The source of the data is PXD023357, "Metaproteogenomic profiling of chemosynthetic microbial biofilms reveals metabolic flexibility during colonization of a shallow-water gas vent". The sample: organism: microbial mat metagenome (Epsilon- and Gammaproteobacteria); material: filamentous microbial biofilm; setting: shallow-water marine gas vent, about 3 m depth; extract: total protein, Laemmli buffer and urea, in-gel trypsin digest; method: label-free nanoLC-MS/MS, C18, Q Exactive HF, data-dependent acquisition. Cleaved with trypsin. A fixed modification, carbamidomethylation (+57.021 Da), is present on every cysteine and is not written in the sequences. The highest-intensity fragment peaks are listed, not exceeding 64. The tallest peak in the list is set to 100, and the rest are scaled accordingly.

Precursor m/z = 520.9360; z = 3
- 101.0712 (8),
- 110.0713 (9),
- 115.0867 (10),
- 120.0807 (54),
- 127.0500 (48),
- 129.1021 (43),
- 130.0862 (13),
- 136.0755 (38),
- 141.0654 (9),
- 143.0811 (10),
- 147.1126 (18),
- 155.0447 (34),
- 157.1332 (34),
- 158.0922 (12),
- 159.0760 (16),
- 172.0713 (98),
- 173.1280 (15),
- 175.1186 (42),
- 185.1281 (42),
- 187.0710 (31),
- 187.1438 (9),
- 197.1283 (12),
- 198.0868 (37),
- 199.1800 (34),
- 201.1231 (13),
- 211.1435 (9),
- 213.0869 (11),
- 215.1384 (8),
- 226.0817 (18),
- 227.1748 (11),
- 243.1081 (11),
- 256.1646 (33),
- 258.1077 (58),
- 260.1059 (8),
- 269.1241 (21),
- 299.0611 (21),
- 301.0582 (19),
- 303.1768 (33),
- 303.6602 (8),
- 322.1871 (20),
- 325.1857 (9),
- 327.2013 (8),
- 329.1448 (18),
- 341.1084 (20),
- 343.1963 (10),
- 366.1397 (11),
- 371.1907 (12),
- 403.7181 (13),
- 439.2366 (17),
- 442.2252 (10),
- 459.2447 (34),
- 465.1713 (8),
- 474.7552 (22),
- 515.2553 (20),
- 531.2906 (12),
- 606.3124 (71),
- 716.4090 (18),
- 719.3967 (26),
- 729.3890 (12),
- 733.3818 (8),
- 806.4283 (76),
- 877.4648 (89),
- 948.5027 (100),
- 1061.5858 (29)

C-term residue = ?
The residue is arginine (R).

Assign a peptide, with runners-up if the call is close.
GNADAALAASIFHFR
Estimated probability: 99%
Close rivals: nothing close

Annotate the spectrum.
{"immonium H": 110.0713, "int AA-CO": 115.0867, "immonium F": 120.0807, "int AS-H2O": 141.0654, "int AA": 143.0811, "b2-NH3": 155.0447, "int AL-CO": 157.1332, "y1-NH3": 158.0922, "int AS": 159.0760, "b2": 172.0713, "int SI-CO": 173.1280, "y1": 175.1186, "int AL": 185.1281, "int AD": 187.0710, "int SI": 201.1231, "b3-NH3": 226.0817, "b3": 243.1081, "int AAL": 256.1646, "int ADA": 258.1077, "y4^2+": 303.6602, "y2": 322.1871, "int AALA": 327.2013, "int ADAA": 329.1448, "b4-NH3": 341.1084, "int LAAS": 343.1963, "int DAAL": 371.1907, "y6^2+": 403.7181, "y7^2+": 439.2366, "y3": 459.2447, "y8^2+": 474.7552, "prec-NH3^3+": 515.2553, "y4": 606.3124, "y5": 719.3967, "y6": 806.4283, "y7": 877.4648, "y8": 948.5027, "y9": 1061.5858}

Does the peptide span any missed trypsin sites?
No, none.